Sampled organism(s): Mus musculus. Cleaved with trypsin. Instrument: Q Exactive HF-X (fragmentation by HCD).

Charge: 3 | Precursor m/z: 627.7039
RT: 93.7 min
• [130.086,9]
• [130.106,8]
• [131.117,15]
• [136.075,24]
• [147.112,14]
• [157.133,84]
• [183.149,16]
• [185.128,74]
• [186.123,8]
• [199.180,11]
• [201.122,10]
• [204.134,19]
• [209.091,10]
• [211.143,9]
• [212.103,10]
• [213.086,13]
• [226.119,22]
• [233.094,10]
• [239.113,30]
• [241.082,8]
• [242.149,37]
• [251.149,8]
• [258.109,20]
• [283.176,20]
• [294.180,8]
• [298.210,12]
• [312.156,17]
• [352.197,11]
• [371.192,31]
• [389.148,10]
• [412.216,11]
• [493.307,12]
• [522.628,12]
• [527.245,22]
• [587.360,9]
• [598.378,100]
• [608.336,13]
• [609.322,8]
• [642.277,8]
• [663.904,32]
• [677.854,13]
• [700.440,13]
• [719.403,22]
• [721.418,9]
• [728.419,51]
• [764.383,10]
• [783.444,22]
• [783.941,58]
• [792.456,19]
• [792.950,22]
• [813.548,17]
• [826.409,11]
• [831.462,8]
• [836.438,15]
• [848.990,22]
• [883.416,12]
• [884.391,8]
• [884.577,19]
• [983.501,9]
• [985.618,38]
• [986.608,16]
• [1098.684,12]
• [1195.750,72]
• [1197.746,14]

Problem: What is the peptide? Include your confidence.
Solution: ALLQEMPLTALLRNLGK
Confidence: 99%

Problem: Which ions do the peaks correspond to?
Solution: 147.112 [y1], 204.134 [y2], 587.360 [y5], 294.180 [y5^2], 700.440 [y6], 884.577 [y8], 985.618 [y9], 493.307 [y9^2], 1098.684 [y10], 1195.750 [y11], 598.378 [y11^2], 663.904 [y12^2], 728.419 [y13^2], 792.456 [y14^2], 848.990 [y15^2], 185.128 [b2], 298.210 [b3], 130.086 [y1-NH3], 186.123 [y2-H2O], 719.403 [y13-H2O^2], 783.444 [y14-H2O^2], 783.941 [y14-NH3^2], 157.133 [a2], 183.149 [internal-PL-CO], 211.143 [internal-PL], 242.149 [internal-LQ], 258.109 [internal-QE], 371.192 [internal-LQE], 389.148 [internal-QEM], 792.950 [y14^2 iso1]

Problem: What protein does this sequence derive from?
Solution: RNA-binding protein Ro60 (RO60, O08848), residues 271 to 287.

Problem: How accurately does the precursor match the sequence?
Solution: Against the calculated m/z of 627.7045, the error is -1.0 ppm.

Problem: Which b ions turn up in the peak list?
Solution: b2 and b3.